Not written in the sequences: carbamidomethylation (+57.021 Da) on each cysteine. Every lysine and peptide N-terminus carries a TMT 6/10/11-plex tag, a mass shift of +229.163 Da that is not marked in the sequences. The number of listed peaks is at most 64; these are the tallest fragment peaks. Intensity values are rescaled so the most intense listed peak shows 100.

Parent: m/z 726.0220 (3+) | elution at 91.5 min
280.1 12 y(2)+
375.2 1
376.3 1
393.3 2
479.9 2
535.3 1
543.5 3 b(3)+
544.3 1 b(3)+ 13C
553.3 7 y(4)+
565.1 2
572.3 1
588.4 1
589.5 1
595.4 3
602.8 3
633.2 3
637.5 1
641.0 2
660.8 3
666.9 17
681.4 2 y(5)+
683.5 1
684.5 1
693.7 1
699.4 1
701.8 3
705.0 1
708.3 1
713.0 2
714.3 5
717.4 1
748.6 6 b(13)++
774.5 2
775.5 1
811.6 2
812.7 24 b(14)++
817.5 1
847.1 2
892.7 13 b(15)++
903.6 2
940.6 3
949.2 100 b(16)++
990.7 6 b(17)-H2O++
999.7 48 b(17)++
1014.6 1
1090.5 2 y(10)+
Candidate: ITVPGNFQGHSGAQCITC
Est. probability: 0.99
Mods: only the fixed ones; Formula: C89[13C]4H147N26[15N]O29S2; Theoretical neutral mass: 2175.0404 Da; Precursor mass error: +1.7 ppm; Explained intensity: 75%; Backbone bonds with an ion: 7 of 17; Organism: Homo sapiens; Precursor neutral mass: 2175.044 Da; Termini: one end was not made by the enzyme

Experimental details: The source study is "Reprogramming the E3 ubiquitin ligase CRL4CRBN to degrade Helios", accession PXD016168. This sample is of Homo sapiens origin. Sample details: run type: fraction series; strain: Jurkat; material: cells; health: T-cell acute lymphoblastic leukemia cell line; time: 4 hours; tmt channels: vehicle (DMSO) x3, ALV1 1 µM, ALV2 1 µM; fraction: 11. Proteins were cut into peptides with trypsin. Peptides were fragmented with CID and the spectra were recorded on Orbitrap Fusion Lumos. Fragment tolerance: 0.5 m/z.